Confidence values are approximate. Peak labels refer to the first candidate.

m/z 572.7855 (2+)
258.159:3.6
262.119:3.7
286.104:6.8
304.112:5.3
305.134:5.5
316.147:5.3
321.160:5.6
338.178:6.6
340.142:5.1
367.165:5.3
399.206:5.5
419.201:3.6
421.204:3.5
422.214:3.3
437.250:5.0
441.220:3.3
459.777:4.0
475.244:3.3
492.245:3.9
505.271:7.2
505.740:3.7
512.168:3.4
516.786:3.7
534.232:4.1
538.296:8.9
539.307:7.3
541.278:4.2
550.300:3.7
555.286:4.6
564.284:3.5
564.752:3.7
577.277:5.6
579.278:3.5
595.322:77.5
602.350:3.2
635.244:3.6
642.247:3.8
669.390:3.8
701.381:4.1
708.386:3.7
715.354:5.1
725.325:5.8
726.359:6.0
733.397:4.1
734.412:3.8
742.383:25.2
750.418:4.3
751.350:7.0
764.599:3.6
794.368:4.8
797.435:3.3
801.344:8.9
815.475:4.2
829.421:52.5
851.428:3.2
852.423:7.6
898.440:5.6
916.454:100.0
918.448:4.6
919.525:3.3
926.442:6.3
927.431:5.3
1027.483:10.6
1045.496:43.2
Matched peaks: 338.178 (y2+ +YR), 437.250 (y3+ +V), 538.296 (y4+ +T), 595.322 (y5+ +G), 742.383 (y6+ +F), 829.421 (y7+ +S), 916.454 (y8+ +S), 1045.496 (y9+ +E), 316.147 (b3+ +VES), 321.160 (y2-NH3+), 898.440 (y8-H2O+), 1027.483 (y9-H2O+), 286.104 (int. ESS-H2O), 304.112 (int. ESS), 421.204 (int. GTVY)
Likeliest peptide: VESSFGTVYR
Confidence: confident
Mods: none; Formula: C51H77N13O17; Monoisotopic mass: 1143.5560 Da; Precursor mass error: +0.4 ppm; Bond coverage: 8 of 9; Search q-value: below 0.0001; Source protein: Putative zinc metalloproteinase C607.06c (SPAC607.06c, Q9US12); Location: 470-479

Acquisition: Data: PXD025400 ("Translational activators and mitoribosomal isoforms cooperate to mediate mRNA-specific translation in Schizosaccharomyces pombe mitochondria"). Taxonomy: Schizosaccharomyces pombe 927. Recorded for this sample: material: mitochondria; extract: anti-cMyc immunoprecipitate. The proteins were cleaved with trypsin. Source instrument: timsTOF Pro.